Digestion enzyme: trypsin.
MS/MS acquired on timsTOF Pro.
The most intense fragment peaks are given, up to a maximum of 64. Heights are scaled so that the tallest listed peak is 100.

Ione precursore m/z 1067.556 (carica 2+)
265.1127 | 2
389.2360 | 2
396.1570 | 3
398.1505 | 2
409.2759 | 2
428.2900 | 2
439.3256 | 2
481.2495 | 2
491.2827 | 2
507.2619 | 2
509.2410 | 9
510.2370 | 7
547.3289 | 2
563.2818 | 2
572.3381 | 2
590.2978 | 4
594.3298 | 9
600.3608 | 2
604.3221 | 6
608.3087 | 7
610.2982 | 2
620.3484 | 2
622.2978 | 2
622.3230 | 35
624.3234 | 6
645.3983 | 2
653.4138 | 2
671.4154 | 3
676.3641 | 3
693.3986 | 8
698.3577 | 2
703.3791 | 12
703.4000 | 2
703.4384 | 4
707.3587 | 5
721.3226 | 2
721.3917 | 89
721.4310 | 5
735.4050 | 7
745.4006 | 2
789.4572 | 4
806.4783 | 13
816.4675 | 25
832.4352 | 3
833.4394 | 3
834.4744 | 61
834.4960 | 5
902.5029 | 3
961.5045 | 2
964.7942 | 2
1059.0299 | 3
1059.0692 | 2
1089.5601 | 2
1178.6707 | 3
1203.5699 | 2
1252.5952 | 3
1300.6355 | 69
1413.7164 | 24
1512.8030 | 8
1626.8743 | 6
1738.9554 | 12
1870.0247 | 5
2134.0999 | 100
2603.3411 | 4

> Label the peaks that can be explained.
[(389.24, "y3"), (745.40, "y6"), (832.44, "y7"), (1203.57, "y11"), (1300.64, "y12"), (1413.72, "y13"), (707.36, "y13^2"), (1512.80, "y14"), (1738.96, "y16"), (396.16, "b3"), (509.24, "b4"), (622.32, "b5"), (721.39, "b6"), (834.47, "b7"), (698.36, "y13-H2O^2"), (604.32, "b5-H2O"), (703.38, "b6-H2O"), (816.47, "b7-H2O"), (481.25, "a4"), (594.33, "a5"), (693.40, "a6"), (806.48, "a7"), (1059.03, "precursor-NH3^2"), (2134.10, "precursor"), (439.33, "internal-LLVL"), (833.44, "y7+i")]

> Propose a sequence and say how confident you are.
TYMLLVLPNEGASLQDIEK
Estimated probability: 0.99
Other possibilities: -

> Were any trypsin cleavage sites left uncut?
No, none.